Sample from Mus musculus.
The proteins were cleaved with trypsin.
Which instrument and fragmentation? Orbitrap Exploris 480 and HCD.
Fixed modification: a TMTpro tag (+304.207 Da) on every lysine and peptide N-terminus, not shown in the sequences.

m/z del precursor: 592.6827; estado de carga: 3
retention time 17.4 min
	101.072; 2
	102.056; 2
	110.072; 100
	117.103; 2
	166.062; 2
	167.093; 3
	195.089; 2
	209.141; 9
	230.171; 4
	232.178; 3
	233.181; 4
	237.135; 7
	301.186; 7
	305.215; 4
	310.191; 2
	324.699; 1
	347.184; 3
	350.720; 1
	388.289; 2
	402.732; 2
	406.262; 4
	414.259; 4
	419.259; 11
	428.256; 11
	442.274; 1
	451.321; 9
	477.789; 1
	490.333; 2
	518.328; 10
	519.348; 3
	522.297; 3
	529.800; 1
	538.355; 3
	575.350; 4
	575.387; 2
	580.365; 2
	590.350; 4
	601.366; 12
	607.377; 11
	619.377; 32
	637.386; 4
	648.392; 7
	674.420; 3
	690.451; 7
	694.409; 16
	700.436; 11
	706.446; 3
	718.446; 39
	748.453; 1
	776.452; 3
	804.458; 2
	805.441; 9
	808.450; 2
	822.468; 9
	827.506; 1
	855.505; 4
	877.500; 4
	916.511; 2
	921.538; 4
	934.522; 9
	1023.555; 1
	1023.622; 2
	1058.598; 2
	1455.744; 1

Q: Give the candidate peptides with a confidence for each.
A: NVTVHVQGGEK, very high, 99%

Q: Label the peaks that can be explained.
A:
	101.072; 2 Q immonium
	102.056; 2 E immonium
	110.072; 100 H immonium
	117.103; 2 ?
	166.062; 2 ?
	167.093; 3 ?
	195.089; 2 ?
	209.141; 9 internal VH-CO
	230.171; 4 ?
	232.178; 3 ?
	233.181; 4 ?
	237.135; 7 internal VH
	301.186; 7 ?
	305.215; 4 tag ion
	310.191; 2 y3-H2O++
	324.699; 1 ?
	347.184; 3 ?
	350.720; 1 ?
	388.289; 2 ?
	402.732; 2 y5-H2O++
	406.262; 4 ?
	414.259; 4 ?
	419.259; 11 b1+
	428.256; 11 b5++
	442.274; 1 ?
	451.321; 9 y1+
	477.789; 1 b6++
	490.333; 2 a2+
	518.328; 10 b2+
	519.348; 3 ?
	522.297; 3 ?
	529.800; 1 y7++
	538.355; 3 ?
	575.350; 4 ?
	575.387; 2 ?
	580.365; 2 y2+
	590.350; 4 ?
	601.366; 12 b3-H2O+
	607.377; 11 ?
	619.377; 32 b3+
	637.386; 4 y3+
	648.392; 7 ?
	674.420; 3 ?
	690.451; 7 a4+
	694.409; 16 y4+
	700.436; 11 b4-H2O+
	706.446; 3 ?
	718.446; 39 b4+
	748.453; 1 ?
	776.452; 3 ?
	804.458; 2 y5-H2O+
	805.441; 9 y5-NH3+
	808.450; 2 ?
	822.468; 9 y5+
	827.506; 1 a5+
	855.505; 4 b5+
	877.500; 4 ?
	916.511; 2 ?
	921.538; 4 y6+
	934.522; 9 ?
	1023.555; 1 ?
	1023.622; 2 ?
	1058.598; 2 y7+
	1455.744; 1 ?

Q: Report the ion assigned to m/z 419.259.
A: The m/z 419.259 peak is b1+, meaning the first residue (N), charge 1+.

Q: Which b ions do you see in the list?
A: b1, b2, b3, b4, b5 and b6.

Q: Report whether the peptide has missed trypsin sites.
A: It has none.